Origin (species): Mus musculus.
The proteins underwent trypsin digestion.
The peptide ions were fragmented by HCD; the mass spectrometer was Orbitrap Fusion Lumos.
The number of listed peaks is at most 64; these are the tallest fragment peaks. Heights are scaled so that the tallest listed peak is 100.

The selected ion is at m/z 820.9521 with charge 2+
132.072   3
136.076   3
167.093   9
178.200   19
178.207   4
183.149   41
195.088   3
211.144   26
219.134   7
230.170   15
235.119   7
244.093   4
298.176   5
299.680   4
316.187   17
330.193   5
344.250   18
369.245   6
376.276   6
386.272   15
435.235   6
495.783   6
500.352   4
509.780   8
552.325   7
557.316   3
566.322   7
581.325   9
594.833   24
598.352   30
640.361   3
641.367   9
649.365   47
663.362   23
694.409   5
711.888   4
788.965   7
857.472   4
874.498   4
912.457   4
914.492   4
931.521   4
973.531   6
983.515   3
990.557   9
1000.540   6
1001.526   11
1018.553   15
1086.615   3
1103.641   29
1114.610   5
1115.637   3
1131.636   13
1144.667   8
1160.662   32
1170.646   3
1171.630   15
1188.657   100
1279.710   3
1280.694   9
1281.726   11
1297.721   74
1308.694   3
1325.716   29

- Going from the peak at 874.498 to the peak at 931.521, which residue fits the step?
  Gap 57.023: glycine (G), residue mass 57.021.

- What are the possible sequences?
  [+229.1629]-RPDLYGSLGHPLS (very strong)

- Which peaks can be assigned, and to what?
  136.08: imm(Y)
167.09: internal GH-CO
183.15: internal PL-CO
195.09: internal GH
211.14: internal PL
219.13: y2
230.17: tag ion
235.12: internal HP
298.18: y3-H2O
316.19: y3
386.27: b1
435.24: y4-H2O
509.78: b7 2+
557.32: b8-H2O 2+
566.32: b8 2+
581.33: b3-NH3
594.83: b9 2+
598.35: b3
663.36: b10 2+
694.41: b4-NH3
711.89: b11 2+
857.47: b5-NH3
874.50: b5
912.46: y9-H2O
914.49: b6-NH3
931.52: b6
990.56: a7
1000.54: b7-H2O
1001.53: b7-NH3
1018.55: b7
1103.64: a8
1114.61: b8-NH3
1131.64: b8
1160.66: a9
1170.65: b9-H2O
1171.63: b9-NH3
1188.66: b9
1297.72: a10
1308.69: b10-NH3
1325.72: b10